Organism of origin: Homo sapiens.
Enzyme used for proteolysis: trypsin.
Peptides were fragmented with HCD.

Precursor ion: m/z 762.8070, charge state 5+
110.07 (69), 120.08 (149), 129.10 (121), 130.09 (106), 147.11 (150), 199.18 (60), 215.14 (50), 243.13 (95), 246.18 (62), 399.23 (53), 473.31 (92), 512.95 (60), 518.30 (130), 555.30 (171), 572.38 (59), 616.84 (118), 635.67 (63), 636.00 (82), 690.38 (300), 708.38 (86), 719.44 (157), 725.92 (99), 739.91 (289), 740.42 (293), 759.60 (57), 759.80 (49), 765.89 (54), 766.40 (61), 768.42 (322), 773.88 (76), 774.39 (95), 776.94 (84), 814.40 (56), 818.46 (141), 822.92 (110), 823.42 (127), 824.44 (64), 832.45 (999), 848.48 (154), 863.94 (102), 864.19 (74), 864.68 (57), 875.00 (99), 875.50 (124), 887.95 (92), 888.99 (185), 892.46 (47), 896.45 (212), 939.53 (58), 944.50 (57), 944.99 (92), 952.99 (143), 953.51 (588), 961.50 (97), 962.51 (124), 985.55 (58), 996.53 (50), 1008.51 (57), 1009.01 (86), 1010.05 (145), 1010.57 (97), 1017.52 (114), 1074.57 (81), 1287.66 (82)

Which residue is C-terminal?
K, that is, lysine.

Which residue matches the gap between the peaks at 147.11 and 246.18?
Subtraction gives 99.07, which matches the residue mass of valine (V) (99.07).

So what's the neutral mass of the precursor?
The m/z less the proton mass (1.00728), all multiplied by 5, is 3808.999 Da.

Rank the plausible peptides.
RLEHQGIRIEFVGQIELFNDKSNTHEFVNLVK (99%)

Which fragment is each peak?
- immonium H, 110.07
- immonium F, 120.08
- y1-H2O+, 129.10
- y1-NH3+, 130.09
- y1+, 147.11
- internal LE-CO, 215.14
- internal LE, 243.13
- y2+, 246.18
- b3+, 399.23
- y4+, 473.31
- b14+++, 555.30
- y5+, 572.38
- b10++, 616.84
- y16+++, 635.67
- b16+++, 636.00
- b11++, 690.38
- y12++, 708.38
- y6+, 719.44
- b12++, 739.91
- b12++ 13C, 740.42
- y13++, 765.89
- b13++, 768.42
- y14-NH3++, 814.40
- y14++, 822.92
- y14++ 13C, 823.42
- b14++, 832.45
- y7+, 848.48
- b15++, 888.99
- y15++, 896.45
- b16-NH3++, 944.99
- y16++, 952.99
- b16++, 953.51
- y8+, 985.55
- y17-H2O++, 1008.51
- y17-NH3++, 1009.01
- b17++, 1010.05
- y17++, 1017.52
- b18-H2O++, 1074.57
- y11+, 1287.66